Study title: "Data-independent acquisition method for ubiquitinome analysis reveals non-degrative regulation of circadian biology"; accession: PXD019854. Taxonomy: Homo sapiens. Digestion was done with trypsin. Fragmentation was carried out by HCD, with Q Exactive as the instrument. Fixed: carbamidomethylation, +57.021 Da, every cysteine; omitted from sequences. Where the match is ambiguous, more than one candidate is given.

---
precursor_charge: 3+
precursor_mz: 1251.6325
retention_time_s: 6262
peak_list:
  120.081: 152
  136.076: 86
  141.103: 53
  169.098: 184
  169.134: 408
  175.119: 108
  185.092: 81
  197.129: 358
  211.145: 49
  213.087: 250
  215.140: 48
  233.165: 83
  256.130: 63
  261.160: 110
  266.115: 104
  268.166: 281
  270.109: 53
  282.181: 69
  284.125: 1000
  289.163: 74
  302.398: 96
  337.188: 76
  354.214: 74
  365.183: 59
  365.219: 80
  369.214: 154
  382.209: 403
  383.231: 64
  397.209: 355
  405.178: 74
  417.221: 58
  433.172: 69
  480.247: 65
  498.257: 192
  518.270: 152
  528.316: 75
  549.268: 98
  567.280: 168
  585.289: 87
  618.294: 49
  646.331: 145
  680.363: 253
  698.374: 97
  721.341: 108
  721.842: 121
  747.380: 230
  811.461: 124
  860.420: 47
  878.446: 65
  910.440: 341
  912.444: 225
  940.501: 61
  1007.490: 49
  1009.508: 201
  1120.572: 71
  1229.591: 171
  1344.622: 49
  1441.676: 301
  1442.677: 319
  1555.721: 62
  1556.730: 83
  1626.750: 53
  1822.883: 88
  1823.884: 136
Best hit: DPAITSILEK[GG]M[Oxidation]DIFLLPVANPDGYVYTQTQNR
Conf.: 99%
Modifications: a diglycine remnant of ubiquitin on K10 and oxidation on M11 | Theoretical neutral mass: 3751.8767 Da | Explained intensity: 89% | Bonds covered: 22 of 31 | Neutral mass: 3751.876 Da | Order not shown by the fragments: D1-P2, K10-L16, P17-V18, G23-Y24
Annotated peaks:
y1+ 175.12
y2+ 289.16
y3+ 417.22
y4+ 518.27
y5+ 646.33
y6+ 747.38
y7+ 910.44
y8+ 1009.51
y10+ 1229.59
y11+ 1344.62
y12+ 1441.68
y12++ 721.34
y13+ 1555.72
y14+ 1626.75
y16+ 1822.88
b2+ 213.09
b3+ 284.13
b4+ 397.21
b5+ 498.26
b6+ 585.29
b7+ 698.37
b8+ 811.46
b9+ 940.50
y6-H2O++ 365.18
b3-H2O+ 266.12
b5-H2O+ 480.25
b6-H2O+ 567.28
b7-H2O+ 680.36
a2+ 185.09
a3+ 256.13
a4+ 369.21
internal-PA-CO 141.10
internal-PA 169.10
internal-PV-CO 169.13
internal-PV 197.13
internal-LP 211.15
internal-IT 215.14
internal-IF-CO 233.17
internal-IF 261.16
internal-PVA 268.17
internal-PDG 270.11
internal-PAI 282.18
internal-PVAN 382.21
internal-PAIT 383.23
internal-PDGY 433.17
internal-K[GG]M[Oxidation]DI 618.29
imm F 120.08
imm Y 136.08
y12++ M+1 721.84
y12+ M+1 1442.68
y13+ M+1 1556.73
y16+ M+1 1823.88